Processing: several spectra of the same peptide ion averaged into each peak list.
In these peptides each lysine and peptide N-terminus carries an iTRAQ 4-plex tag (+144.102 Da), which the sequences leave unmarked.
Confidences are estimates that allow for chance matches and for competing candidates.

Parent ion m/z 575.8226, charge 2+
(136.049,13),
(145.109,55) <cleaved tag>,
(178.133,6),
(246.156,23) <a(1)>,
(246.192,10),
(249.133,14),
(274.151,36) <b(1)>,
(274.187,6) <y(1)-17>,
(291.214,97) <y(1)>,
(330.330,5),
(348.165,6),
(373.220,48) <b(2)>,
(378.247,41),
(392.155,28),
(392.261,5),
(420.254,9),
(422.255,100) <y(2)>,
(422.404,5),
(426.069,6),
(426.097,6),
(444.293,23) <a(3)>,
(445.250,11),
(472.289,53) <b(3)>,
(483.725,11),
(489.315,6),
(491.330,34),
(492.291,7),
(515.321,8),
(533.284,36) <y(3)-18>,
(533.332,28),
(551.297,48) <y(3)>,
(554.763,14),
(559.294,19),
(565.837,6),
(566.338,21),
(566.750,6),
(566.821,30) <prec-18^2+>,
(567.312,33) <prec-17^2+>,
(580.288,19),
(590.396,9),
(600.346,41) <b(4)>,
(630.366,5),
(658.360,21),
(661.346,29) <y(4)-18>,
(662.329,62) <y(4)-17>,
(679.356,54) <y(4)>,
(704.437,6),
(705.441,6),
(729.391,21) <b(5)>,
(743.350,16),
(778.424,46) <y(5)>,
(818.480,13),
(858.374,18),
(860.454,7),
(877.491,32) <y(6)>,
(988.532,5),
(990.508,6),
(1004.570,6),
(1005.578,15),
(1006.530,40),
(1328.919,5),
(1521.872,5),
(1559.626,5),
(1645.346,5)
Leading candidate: EVVQEMK
Confidence in the match: confident
Other contenders: none found
Formula: C44[13C]6H87N11[15N]2O15S
Calculated monoisotopic mass: 1149.6307 Da
Share of listed intensity explained: 62%
Cleavages seen: 6 of 6
Stretches of unproven order: none

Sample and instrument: Origin (species): Plasmodium falciparum. Dissociation method: HCD.